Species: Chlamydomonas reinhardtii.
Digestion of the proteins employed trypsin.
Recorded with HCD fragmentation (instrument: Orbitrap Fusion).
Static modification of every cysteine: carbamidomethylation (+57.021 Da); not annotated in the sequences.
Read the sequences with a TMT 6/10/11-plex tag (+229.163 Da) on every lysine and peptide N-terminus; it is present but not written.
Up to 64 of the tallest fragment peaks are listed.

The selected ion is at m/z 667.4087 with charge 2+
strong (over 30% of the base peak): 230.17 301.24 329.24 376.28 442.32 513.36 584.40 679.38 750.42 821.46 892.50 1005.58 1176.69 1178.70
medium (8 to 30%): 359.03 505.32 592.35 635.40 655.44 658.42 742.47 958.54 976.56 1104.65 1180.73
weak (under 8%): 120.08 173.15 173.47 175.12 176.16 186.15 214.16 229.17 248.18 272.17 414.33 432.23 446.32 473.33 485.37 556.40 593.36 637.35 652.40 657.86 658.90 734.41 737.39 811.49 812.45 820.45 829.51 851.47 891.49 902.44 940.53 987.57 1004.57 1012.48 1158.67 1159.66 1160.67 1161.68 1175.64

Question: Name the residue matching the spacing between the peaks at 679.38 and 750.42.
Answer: Peak-to-peak difference 71.04; matches alanine (A), residue mass 71.04.

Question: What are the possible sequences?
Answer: VIAAASSEK (0.99)

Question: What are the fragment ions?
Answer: 230.17: whole tag, 301.24: a1+, 329.24: b1+, 376.28: y1+, 414.33: a2+, 442.32: b2+, 485.37: a3+, 505.32: y2+, 513.36: b3+, 556.40: a4+, 584.40: b4+, 592.35: y3+, 655.44: b5+, 679.38: y4+, 742.47: b6+, 750.42: y5+, 811.49: b7-H2O+, 821.46: y6+, 829.51: b7+, 892.50: y7+, 940.53: b8-H2O+, 958.54: b8+, 987.57: y8-H2O+, 1005.58: y8+

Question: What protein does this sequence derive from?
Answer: Bardet-Biedl syndrome 9 (CHLRE_04g219700v5, A0A2K3DU50), residues 229 to 237.

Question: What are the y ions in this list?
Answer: y1, y2, y3, y4, y5, y6, y7 and y8.

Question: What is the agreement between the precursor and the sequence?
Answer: With a calculated m/z of 667.4082, the error comes to +0.7 ppm.

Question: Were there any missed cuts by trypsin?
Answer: Count: 0.